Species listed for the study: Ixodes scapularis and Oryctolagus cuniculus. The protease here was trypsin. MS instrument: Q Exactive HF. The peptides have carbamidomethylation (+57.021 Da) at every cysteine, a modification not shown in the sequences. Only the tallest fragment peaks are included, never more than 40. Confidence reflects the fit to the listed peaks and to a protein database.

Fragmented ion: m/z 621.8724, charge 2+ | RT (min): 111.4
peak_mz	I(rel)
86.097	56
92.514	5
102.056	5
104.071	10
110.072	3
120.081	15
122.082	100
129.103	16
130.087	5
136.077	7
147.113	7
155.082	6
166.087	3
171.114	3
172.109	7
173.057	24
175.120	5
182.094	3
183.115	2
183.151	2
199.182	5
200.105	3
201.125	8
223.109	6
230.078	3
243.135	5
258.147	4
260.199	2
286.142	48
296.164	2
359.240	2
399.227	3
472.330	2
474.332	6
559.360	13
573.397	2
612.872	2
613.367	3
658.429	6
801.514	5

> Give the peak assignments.
imm L/I = 86.097, y(1)-18 = 129.103, y(1) = 147.113, a(2) = 172.109, y(4) = 474.332, y(1)-17 = 130.087, y(7) = 801.514, imm E = 102.056, b(2)-18 = 182.094, precursor-17^2 = 613.367, b(2) = 200.105, b(3)-17 = 296.164, y(5) = 573.397, y(2) = 260.199, precursor-18^2 = 612.872

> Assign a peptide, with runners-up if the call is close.
1) QALEDIVTLLK (confidence 99%)